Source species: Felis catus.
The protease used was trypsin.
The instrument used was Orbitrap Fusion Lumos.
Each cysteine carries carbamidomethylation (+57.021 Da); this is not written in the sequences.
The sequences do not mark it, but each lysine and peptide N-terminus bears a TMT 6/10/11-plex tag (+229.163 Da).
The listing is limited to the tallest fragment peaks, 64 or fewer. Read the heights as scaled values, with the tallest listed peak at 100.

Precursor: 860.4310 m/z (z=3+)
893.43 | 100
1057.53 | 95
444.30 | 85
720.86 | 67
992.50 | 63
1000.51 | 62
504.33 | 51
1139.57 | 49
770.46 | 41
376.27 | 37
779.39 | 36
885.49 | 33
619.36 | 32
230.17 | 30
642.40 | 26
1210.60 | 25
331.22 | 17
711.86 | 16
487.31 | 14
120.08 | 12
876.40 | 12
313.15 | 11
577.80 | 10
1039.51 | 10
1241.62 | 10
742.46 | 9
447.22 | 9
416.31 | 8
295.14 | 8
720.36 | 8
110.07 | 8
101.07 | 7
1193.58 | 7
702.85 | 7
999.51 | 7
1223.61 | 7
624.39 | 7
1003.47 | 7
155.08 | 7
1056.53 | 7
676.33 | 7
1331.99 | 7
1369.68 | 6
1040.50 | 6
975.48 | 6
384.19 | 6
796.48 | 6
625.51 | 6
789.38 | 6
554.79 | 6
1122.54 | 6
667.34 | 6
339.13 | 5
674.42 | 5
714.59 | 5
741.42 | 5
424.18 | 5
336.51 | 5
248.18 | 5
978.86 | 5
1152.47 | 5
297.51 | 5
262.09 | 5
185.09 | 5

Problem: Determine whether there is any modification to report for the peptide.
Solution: The answer is no.

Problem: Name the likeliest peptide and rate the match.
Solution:
#1 TLPTQDDGPSQAFVNCDQK - very high

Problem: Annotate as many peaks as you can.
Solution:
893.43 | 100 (y5+)
1057.53 | 95 (b8+)
444.30 | 85 (b2+)
720.86 | 67 (unassigned)
992.50 | 63 (y6+)
1000.51 | 62 (b7+)
504.33 | 51 (y2+)
1139.57 | 49 (y7+)
770.46 | 41 (b5+)
376.27 | 37 (y1+)
779.39 | 36 (y4+)
885.49 | 33 (b6+)
619.36 | 32 (y3+)
230.17 | 30 (cleaved tag)
642.40 | 26 (b4+)
1210.60 | 25 (y8+)
331.22 | 17 (b1+)
711.86 | 16 (unassigned)
487.31 | 14 (y2-NH3+)
120.08 | 12 (F immonium)
876.40 | 12 (y5-NH3+)
313.15 | 11 (PSQ internal)
577.80 | 10 (unassigned)
1039.51 | 10 (unassigned)
1241.62 | 10 (b10+)
742.46 | 9 (a5+)
447.22 | 9 (y5++)
416.31 | 8 (a2+)
295.14 | 8 (PSQ-H2O internal)
720.36 | 8 (unassigned)
110.07 | 8 (unassigned)
101.07 | 7 (Q immonium)
1193.58 | 7 (y8-NH3+)
702.85 | 7 (unassigned)
999.51 | 7 (unassigned)
1223.61 | 7 (b10-H2O+)
624.39 | 7 (b4-H2O+)
1003.47 | 7 (unassigned)
155.08 | 7 (GP internal)
1056.53 | 7 (unassigned)
676.33 | 7 (unassigned)
1331.99 | 7 (unassigned)
1369.68 | 6 (b11+)
1040.50 | 6 (b8-NH3+)
975.48 | 6 (y6-NH3+)
384.19 | 6 (PSQA internal)
796.48 | 6 (unassigned)
625.51 | 6 (unassigned)
789.38 | 6 (unassigned)
554.79 | 6 (unassigned)
1122.54 | 6 (y7-NH3+)
667.34 | 6 (unassigned)
339.13 | 5 (unassigned)
674.42 | 5 (unassigned)
714.59 | 5 (unassigned)
741.42 | 5 (unassigned)
424.18 | 5 (unassigned)
336.51 | 5 (unassigned)
248.18 | 5 (unassigned)
978.86 | 5 (unassigned)
1152.47 | 5 (unassigned)
297.51 | 5 (unassigned)
262.09 | 5 (unassigned)
185.09 | 5 (PS internal)

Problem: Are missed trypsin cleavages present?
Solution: No, none.

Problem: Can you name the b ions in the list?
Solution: b1, b2, b4, b5, b6, b7, b8, b10 and b11.

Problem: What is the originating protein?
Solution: Polymeric immunoglobulin receptor (PIGR, A0ABI7W8F2), residues 504 to 522.

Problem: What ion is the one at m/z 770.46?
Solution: What appears at m/z 770.46 is b5+, namely the first 5 residues (TLPTQ), charge 1+.